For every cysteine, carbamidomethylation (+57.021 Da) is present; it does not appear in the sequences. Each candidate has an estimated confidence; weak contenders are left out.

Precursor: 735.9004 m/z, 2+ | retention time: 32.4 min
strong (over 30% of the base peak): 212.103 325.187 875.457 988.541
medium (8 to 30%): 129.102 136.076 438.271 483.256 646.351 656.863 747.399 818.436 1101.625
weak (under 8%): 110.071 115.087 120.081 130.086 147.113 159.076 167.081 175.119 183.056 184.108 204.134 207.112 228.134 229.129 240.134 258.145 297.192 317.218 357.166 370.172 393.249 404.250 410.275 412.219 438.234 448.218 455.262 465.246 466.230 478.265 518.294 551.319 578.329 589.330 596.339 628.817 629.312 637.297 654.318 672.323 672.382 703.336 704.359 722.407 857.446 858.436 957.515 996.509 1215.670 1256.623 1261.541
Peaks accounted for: 147.113: y1 | 204.134: y2 | 317.218: y3 | 404.250: y4 | 518.294: y5 | 589.330: y6 | 646.351: y7 | 747.399: y8 | 818.436: y9 | 875.457: y10 | 438.234: y10++ | 988.541: y11 | 1101.625: y12 | 551.319: y12++ | 1215.670: y13 | 656.863: y14++ | 159.076: b2 | 370.172: b4 | 483.256: b5 | 596.339: b6 | 129.102: y1-H2O | 130.086: y1-NH3 | 857.446: y10-H2O | 858.436: y10-NH3 | 465.246: b5-H2O | 466.230: b5-NH3 | 578.329: b6-H2O | 228.134: a3 | 455.262: a5 | 184.108: internal PN-CO | 212.103: internal PN | 240.134: internal SLG-H2O | 258.145: internal SLG | 325.187: internal PNL | 412.219: internal SPNL | 438.271: internal PNLI
Candidates, best first:
- ASPNLIGATGANSLGK	very high
Calculated monoisotopic mass: 1469.7838 Da; Share of listed intensity explained: 81%; Bonds covered: 14 of 15; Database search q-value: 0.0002; From protein: Myocyte-specific enhancer factor 2A (MEF2A, Q02078); Taxon: Homo sapiens; Neutral mass: 1469.786 Da

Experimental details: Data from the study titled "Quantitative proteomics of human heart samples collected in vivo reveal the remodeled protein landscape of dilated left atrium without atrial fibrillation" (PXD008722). Species of origin: Homo sapiens. Conditions of this sample: material: right atrium biopsy; clinical group: mitral valve regurgitation; fraction: 7. The sample was digested using trypsin. Precursors were fragmented using HCD; instrument: Q Exactive.